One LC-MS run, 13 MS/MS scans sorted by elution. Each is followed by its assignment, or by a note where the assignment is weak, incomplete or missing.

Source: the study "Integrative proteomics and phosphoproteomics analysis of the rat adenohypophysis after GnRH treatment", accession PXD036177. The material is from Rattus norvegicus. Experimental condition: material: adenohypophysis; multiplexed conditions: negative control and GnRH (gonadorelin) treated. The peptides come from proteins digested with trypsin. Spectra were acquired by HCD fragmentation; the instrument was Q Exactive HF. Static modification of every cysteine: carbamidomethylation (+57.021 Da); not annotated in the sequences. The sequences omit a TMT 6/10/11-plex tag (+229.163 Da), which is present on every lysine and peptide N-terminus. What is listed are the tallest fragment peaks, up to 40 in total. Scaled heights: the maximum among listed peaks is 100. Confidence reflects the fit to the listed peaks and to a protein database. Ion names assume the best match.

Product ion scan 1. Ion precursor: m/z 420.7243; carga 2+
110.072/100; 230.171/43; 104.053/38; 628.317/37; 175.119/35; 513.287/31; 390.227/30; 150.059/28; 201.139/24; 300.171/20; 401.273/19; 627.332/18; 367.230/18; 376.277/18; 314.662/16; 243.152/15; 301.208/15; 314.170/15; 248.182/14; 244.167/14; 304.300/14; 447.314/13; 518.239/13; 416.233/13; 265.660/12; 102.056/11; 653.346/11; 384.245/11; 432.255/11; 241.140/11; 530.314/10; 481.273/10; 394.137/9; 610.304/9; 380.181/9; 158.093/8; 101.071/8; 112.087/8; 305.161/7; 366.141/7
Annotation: none
Possible peptides: none found

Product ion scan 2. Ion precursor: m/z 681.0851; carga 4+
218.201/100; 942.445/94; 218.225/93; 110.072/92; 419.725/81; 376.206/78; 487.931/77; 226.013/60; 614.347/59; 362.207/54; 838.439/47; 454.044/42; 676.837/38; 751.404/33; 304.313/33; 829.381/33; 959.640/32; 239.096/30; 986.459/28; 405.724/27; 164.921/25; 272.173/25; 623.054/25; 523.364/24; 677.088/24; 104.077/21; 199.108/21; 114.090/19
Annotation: {"y2 +PR": 272.17, "y18^2": 942.45, "b3 +QQQ": 614.35, "b4 +H": 751.40, "b4^2": 376.21, "b5 +S": 838.44, "b5^2": 419.73, "prec-17^4": 676.84, "imm H": 110.07, "prec-17^4 13C": 677.09}
Possible peptides:
1. QQQHSPESSSGSADVHSVSERPR - toss-up

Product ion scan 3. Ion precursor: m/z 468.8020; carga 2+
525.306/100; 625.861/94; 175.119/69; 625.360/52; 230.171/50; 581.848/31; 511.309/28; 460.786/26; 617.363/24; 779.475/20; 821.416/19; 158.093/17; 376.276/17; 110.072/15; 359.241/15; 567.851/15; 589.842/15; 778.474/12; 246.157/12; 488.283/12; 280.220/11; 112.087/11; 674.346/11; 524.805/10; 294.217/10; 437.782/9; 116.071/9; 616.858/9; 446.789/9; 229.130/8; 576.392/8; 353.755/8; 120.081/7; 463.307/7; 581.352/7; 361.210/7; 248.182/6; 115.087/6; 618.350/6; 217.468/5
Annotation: none
Possible peptides: unknown

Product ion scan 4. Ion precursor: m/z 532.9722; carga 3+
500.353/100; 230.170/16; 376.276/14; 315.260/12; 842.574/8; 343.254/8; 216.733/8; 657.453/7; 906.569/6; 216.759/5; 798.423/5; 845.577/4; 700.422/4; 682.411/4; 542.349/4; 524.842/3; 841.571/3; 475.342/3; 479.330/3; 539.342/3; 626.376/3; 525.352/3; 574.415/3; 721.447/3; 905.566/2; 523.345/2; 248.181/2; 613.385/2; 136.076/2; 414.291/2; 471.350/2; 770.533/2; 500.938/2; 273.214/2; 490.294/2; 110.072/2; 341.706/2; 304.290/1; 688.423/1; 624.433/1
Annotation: none
Possible peptides: none found

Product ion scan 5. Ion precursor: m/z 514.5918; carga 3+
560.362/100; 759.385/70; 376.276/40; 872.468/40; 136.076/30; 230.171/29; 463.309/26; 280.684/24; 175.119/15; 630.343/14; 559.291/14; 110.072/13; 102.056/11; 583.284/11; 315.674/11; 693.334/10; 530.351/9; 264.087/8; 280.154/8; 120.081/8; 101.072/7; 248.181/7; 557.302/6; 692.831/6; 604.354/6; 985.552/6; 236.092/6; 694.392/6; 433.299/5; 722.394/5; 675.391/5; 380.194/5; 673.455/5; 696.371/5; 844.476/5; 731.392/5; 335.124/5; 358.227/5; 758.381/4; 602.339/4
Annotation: none
Possible peptides: unidentified

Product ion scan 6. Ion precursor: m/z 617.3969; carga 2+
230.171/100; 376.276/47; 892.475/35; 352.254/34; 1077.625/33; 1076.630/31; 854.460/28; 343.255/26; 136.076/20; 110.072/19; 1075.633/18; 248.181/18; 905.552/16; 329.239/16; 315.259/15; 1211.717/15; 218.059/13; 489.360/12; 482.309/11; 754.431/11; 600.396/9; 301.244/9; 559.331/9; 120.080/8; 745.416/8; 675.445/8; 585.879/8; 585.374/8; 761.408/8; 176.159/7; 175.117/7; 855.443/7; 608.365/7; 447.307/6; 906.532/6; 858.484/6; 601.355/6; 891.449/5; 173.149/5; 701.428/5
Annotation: {"y1 +K": 376.28, "y2 +L": 489.36, "y6": 905.55, "b1 +V": 329.24, "b3 +TE": 559.33, "a1": 301.24, "whole tag": 230.17}
Possible peptides:
1. VTESVLK - toss-up
2. VETSVIK - long shot
The fragments do not clearly separate these candidates.

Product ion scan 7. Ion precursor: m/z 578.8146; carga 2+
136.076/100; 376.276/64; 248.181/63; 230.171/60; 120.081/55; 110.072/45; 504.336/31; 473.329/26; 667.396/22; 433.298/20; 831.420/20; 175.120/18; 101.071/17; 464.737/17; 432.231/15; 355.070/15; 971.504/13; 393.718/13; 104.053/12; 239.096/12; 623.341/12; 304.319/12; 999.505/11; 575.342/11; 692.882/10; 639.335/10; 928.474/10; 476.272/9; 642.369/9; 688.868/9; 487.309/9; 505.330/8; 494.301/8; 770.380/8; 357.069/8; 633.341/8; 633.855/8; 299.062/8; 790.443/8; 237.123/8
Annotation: none
Possible peptides: no reliable match

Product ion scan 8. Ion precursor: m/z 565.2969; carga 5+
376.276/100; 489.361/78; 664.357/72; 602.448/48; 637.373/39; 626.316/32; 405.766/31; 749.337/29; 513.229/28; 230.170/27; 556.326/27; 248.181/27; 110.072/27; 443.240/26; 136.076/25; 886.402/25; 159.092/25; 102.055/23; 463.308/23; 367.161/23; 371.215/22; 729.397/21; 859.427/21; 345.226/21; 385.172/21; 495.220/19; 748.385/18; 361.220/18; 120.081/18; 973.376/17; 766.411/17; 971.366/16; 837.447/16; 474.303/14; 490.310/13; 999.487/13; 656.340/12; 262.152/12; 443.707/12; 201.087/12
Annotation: none
Possible peptides: unknown

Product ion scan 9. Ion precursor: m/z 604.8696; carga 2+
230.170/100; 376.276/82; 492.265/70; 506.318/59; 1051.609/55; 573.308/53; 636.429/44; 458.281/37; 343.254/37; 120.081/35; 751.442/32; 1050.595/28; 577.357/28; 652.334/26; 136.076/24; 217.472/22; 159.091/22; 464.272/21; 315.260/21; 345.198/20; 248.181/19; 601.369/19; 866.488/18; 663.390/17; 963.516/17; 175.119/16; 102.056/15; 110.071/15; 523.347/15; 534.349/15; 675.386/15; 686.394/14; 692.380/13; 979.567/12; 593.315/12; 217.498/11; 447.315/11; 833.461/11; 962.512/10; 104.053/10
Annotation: none
Possible peptides: no confident match

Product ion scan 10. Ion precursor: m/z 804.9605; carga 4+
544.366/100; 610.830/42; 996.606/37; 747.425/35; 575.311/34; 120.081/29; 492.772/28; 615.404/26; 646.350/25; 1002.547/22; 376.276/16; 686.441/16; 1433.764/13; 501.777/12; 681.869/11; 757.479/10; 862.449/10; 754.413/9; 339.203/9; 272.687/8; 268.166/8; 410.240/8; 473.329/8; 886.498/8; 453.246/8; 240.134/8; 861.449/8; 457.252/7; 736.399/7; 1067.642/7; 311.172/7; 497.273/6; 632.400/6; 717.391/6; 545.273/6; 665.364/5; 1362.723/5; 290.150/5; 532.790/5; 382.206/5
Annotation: none
Possible peptides: unknown

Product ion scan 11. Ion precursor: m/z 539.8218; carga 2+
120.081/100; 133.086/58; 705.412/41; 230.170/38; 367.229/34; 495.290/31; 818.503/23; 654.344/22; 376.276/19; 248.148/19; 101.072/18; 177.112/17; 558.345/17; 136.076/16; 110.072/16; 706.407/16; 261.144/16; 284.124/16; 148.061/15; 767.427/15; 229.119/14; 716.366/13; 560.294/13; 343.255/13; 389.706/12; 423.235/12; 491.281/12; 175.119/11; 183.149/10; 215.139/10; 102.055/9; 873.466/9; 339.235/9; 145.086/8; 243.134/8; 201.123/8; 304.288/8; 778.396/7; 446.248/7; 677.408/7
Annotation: none
Possible peptides: unassigned

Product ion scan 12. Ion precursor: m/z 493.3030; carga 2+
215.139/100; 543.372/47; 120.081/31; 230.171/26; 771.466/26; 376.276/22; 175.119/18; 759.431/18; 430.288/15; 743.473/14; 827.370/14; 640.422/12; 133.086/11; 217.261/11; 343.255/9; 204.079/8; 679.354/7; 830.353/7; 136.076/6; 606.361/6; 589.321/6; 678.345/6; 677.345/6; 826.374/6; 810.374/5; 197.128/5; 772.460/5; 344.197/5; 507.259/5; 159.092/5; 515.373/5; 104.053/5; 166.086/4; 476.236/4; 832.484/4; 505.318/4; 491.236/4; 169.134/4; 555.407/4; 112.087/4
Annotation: {"y2 +PV": 215.14, "b1 +L": 343.26, "b2 +S": 430.29, "b3 +L": 543.37, "b4 +P": 640.42, "b5 +M": 771.47, "y2-18": 197.13, "a3": 515.37, "a5": 743.47, "imm M": 104.05, "whole tag": 230.17}
Possible peptides:
1. LSLPMPV - toss-up

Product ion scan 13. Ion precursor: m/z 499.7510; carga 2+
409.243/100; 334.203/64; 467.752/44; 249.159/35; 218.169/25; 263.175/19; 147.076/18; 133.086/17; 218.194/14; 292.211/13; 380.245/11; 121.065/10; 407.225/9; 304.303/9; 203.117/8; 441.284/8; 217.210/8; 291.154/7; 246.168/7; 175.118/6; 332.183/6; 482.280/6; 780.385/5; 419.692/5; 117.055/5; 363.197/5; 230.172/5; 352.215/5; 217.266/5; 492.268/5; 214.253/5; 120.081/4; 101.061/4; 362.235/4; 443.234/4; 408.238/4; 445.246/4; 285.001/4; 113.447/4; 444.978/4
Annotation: none
Possible peptides: unknown